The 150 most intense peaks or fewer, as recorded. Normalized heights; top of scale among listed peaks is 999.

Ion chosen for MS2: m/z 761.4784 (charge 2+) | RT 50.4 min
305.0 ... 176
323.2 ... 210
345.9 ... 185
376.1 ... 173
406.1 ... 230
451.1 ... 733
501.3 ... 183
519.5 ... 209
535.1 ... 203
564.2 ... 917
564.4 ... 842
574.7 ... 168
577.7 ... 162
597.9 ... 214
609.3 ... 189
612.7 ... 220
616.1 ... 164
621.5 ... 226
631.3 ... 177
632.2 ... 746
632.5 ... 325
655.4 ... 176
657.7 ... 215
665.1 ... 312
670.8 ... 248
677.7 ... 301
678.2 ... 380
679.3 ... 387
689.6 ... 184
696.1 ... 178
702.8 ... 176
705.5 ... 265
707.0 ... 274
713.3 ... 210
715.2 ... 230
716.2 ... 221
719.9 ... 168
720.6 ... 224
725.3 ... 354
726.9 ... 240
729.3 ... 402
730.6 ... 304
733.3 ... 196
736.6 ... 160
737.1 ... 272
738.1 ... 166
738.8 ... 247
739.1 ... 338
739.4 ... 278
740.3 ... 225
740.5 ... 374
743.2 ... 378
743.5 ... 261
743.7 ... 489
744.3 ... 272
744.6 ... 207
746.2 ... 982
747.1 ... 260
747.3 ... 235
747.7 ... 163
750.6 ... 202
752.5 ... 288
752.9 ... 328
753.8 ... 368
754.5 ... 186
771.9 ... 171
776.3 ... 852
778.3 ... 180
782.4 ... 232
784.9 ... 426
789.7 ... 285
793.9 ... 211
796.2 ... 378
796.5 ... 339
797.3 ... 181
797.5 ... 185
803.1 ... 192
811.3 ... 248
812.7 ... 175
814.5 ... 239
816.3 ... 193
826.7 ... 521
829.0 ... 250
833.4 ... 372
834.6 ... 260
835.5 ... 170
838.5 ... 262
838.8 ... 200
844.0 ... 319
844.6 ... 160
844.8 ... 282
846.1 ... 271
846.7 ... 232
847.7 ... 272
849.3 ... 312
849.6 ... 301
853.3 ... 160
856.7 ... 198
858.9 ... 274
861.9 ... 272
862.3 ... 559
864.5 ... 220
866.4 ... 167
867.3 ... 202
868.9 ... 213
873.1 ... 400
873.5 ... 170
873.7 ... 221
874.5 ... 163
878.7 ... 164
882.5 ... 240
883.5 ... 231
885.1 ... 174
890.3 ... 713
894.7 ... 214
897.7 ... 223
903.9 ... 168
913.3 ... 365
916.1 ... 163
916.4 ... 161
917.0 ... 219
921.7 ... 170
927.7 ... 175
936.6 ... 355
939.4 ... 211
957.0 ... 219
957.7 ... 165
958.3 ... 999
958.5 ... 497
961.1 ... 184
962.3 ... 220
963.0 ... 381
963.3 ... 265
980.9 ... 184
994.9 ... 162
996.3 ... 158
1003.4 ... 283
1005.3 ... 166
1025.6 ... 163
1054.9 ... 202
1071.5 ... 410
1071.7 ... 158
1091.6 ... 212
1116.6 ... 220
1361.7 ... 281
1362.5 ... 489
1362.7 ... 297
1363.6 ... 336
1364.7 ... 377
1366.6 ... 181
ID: (+304.21)-TLINPDIK(+304.21) 0.99
PTMs: a TMTpro tag on the N-terminus and a TMTpro tag on K8
Elemental formula: C57[13C]14H122N12[15N]4O19
Calculated monoisotopic mass: 1520.9423 Da
Backbone bonds with an ion: 7 of 7
Protein: Dual specificity protein kinase CLK1 (CLK1, P49759)
Residues: 315-322
Species: Homo sapiens
Observed mass: 1520.942 Da
Assignments: 451.1 (y1 +K(+304.21)) | 564.2 (y2 +I) | 679.3 (y3 +D) | 776.3 (y4 +P) | 890.3 (y5 +N) | 1003.4 (y6 +I) | 1116.6 (y7 +L) | 406.1 (b1 +(+304.21)-T) | 632.2 (b3 +LI) | 746.2 (b4 +N) | 958.3 (b6 +PD) | 1071.5 (b7 +I) | 752.5 (parent-H2O(2+)) | 747.1 (b4 M+1)

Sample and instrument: Species sampled: Homo sapiens. Sample conditions: material: pluripotent stem cell chromatin; extract: anti-PCGF3+5 chromatin immunoprecipitation (RIME). Proteolytic enzyme: trypsin. Mass spectrometer Orbitrap Fusion Lumos, fragmentation CID. Low-resolution MS/MS; allow 0.5 m/z on fragment masses.